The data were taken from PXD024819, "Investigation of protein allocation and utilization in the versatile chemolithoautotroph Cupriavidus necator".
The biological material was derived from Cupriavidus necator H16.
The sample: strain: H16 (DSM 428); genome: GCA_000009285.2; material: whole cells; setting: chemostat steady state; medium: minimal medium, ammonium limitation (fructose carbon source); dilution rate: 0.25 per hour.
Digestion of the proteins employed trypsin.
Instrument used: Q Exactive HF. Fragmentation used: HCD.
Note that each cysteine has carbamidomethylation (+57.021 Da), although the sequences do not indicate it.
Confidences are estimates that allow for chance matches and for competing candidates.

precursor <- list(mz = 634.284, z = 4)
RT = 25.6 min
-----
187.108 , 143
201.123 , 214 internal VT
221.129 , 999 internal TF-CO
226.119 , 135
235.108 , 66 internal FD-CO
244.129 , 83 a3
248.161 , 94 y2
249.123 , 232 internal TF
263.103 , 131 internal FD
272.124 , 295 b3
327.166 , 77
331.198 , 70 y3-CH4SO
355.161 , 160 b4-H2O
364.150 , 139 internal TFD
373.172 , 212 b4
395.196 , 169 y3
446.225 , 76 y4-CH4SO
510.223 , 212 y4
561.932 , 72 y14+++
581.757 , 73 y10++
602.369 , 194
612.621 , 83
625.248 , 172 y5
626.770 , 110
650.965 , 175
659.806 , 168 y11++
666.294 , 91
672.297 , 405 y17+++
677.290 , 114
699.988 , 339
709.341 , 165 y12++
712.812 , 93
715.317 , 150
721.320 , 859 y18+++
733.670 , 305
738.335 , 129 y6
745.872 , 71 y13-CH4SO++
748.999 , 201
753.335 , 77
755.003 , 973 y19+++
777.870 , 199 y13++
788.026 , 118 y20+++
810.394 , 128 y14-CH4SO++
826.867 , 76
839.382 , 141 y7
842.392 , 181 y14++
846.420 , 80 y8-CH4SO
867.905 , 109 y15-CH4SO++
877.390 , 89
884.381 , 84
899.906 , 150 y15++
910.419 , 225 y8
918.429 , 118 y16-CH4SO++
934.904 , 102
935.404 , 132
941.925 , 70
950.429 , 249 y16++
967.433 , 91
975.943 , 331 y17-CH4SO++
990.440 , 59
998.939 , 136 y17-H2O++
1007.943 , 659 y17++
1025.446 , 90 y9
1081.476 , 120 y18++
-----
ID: GDVTFDTDEHVRHDATIDDM(+15.99)TK
Estimated confidence: 0.99
PTMs: oxidation on M20
Formula: C104H160N30O42S
Explained intensity: 76%
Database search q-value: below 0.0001
Species: Cupriavidus necator
Neutral mass: 2533.107 Da